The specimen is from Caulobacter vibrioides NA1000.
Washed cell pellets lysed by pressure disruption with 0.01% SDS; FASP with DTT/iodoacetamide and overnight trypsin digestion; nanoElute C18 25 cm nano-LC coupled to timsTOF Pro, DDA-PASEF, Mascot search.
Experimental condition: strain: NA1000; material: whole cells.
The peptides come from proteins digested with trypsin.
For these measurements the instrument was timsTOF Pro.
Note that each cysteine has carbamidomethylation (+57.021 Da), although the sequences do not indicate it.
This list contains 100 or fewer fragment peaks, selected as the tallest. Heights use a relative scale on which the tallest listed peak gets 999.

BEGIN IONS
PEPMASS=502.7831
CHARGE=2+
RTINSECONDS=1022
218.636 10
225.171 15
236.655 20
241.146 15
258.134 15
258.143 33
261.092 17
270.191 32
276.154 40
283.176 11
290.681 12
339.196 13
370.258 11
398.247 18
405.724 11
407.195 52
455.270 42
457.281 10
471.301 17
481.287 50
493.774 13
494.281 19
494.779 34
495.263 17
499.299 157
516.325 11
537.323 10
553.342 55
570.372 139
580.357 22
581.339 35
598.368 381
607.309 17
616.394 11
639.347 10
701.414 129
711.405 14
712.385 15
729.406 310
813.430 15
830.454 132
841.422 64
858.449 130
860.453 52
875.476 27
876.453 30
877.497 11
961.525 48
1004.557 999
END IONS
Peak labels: 241.15 b4-H2O(2+), 258.14 y2-H2O, 261.09 internal ME, 270.19 b2, 276.15 y2, 290.68 b5-H2O(2+), 370.26 a3, 398.25 b3, 407.20 y3, 471.30 a4, 481.29 b4-H2O, 493.77 prec-H2O(2+), 499.30 b4, 570.37 a5, 580.36 b5-H2O, 581.34 b5-NH3, 598.37 b5, 607.31 y5, 701.41 a6, 712.39 b6-NH3, 729.41 b6, 830.45 a7, 841.42 b7-NH3, 858.45 b7, 1004.56 prec
Putative IDs: {"RLQTVMEK": 0.99}
Elemental formula: C42H77N13O13S
Calculated monoisotopic mass: 1003.5485 Da
Precursor error: +3.2 ppm
Matched intensity: 85%
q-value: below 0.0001
Species: Caulobacter vibrioides